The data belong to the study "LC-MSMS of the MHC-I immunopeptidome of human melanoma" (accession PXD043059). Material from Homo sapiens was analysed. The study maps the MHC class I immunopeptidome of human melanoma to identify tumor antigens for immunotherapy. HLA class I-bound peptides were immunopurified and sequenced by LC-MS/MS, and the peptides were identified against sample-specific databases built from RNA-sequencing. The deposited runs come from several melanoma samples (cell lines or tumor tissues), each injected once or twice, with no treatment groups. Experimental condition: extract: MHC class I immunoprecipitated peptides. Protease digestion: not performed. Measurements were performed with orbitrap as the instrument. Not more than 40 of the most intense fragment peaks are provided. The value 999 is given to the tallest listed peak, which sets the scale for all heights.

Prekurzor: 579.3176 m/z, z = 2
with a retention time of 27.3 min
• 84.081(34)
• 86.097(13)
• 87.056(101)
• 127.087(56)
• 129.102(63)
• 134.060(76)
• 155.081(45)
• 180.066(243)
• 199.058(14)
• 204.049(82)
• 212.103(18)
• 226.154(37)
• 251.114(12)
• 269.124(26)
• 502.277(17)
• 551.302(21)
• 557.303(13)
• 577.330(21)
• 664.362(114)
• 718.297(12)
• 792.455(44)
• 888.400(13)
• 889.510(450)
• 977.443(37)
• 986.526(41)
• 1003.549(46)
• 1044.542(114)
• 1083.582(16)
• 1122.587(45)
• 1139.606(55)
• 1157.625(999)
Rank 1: GPNPKSSRTTL
Certainty: very strong
Runners-up: none found
Mods: none; Error: +0.5 ppm; Matched intensity: 71%; Backbone bonds with an ion: 5 of 10; Protein match: Nucleolar transcription factor 1 (UBTF, P17480); Organism: Homo sapiens
Labelled peaks: 84.081 is imm K-NH3, 86.097 is imm L/I, 87.056 is imm N, 127.087 is a2, 155.081 is b2, 251.114 is b3-H2O, 269.124 is b3, 502.277 is y9^2, 577.330 is y5, 664.362 is y6, 792.455 is y7, 889.510 is y8, 986.526 is y9-NH3, 1003.549 is y9, 1083.582 is y10-NH3, 1157.625 is parent